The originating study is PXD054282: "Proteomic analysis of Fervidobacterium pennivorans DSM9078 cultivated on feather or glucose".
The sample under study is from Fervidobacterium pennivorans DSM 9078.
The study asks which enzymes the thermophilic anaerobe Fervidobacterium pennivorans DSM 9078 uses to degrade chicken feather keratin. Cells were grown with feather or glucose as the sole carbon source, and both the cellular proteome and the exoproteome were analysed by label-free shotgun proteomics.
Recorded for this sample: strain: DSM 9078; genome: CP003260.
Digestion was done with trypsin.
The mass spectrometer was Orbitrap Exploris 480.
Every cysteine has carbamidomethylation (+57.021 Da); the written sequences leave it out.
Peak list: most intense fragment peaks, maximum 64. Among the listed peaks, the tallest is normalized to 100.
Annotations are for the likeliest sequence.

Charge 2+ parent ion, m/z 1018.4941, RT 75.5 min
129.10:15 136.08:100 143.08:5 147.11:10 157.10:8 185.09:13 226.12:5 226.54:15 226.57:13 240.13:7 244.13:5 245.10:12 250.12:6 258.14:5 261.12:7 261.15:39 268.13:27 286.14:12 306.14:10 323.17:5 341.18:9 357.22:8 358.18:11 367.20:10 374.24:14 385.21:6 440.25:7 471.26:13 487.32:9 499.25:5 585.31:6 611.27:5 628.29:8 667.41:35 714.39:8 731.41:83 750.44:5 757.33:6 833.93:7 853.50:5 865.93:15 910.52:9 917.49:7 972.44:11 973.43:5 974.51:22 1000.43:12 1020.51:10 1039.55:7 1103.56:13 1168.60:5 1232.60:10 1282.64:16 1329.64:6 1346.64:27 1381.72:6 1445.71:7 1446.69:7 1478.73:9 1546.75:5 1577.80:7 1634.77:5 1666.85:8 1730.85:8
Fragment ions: 147.11 [y(1)], 261.15 [y(2)], 374.24 [y(3)], 487.32 [y(4)], 731.41 [y(6)], 917.49 [y(7)], 974.51 [y(8)], 1103.56 [y(9)], 1232.60 [y(10)], 1346.64 [y(11)], 1445.71 [y(12)], 1546.75 [y(13)], 1730.85 [y(15)], 865.93 [y(15)^2], 143.08 [b(2)], 306.14 [b(3)], 129.10 [y(1)-18], 244.13 [y(2)-17], 357.22 [y(3)-17], 667.41 [y(6)-64], 714.39 [y(6)-17], 1039.55 [y(9)-64], 1168.60 [y(10)-64], 1282.64 [y(11)-64], 1381.72 [y(12)-64], 1666.85 [y(15)-64], 833.93 [y(15)-64^2], 157.10 [int PS-28], 185.09 [int PS], 245.10 [int PM(+15.99)], 261.12 [int YP], 268.13 [int PST-18], 286.14 [int PST], 385.21 [int PSTV], 471.26 [int PM(+15.99)LI], 499.25 [int PSTVN], 585.31 [int PM(+15.99)LIN], 628.29 [int PSTVNE], 136.08 [Y immonium]
Rank 1: AAYPSTVNEEGWPM(+15.99)LINK
How sure: 0.99
Modified residues: oxidation on M14
Calculated monoisotopic mass: 2034.9721 Da
Precursor error: +0.8 ppm
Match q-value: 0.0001
From protein: 3-oxoacyl-(Acyl-carrier-protein) synthase III (Ferpe_0636, H9UB72)
Observed mass: 2034.974 Da
Residues the ladder does not order: P4-S5, P13-M14